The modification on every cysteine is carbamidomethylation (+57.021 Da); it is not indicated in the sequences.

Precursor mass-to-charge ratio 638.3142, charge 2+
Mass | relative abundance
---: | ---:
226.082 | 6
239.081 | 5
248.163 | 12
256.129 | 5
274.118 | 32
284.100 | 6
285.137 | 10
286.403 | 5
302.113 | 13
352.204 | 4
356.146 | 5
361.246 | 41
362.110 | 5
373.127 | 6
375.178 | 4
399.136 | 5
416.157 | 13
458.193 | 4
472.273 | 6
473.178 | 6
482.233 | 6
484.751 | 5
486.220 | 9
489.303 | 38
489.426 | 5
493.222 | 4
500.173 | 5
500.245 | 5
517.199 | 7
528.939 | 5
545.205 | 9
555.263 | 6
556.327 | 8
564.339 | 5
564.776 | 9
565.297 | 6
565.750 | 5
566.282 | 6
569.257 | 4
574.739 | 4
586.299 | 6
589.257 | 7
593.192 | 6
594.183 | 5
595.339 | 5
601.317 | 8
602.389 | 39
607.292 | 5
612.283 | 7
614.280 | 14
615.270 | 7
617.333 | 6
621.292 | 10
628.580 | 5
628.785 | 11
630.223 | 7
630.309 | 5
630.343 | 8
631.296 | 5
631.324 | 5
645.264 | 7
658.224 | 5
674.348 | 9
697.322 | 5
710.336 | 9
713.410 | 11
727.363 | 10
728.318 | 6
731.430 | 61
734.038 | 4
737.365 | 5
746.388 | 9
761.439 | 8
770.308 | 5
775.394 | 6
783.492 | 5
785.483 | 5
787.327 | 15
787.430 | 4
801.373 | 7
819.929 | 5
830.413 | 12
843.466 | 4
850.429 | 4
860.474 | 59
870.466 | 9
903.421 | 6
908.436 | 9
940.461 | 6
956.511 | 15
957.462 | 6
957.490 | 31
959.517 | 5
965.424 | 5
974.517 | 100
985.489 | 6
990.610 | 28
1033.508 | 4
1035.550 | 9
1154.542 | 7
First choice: DWNEELQITK [99%]
Modified residues: none
Calculated mass: 1274.6143 Da
Precursor error: -0.3 ppm
Share of listed intensity explained: 49%
Bond coverage: 7 of 9
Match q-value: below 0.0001
Neutral mass: 1274.614 Da
Order taken from the database: D1-W2, T9-K10
Peak identities: y2 = 248.163, a2 = 274.118, b2-H2O = 284.100, b2 = 302.113, y3 = 361.246, b3-NH3 = 399.136, b3 = 416.157, y4-NH3 = 472.273, internal NEEL = 486.220, y4 = 489.303, b4 = 545.205, y5 = 602.389, y6 = 731.430, b6-NH3 = 770.308, b6 = 787.327, y7 = 860.474, y8-H2O = 956.511, y8-NH3 = 957.490, y8 = 974.517

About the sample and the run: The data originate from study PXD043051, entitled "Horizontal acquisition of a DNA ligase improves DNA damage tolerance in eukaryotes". Sample: Adineta vaga. Experimental condition: material: whole animal soluble protein extract. Protease: trypsin. The instrument used was timsTOF Pro.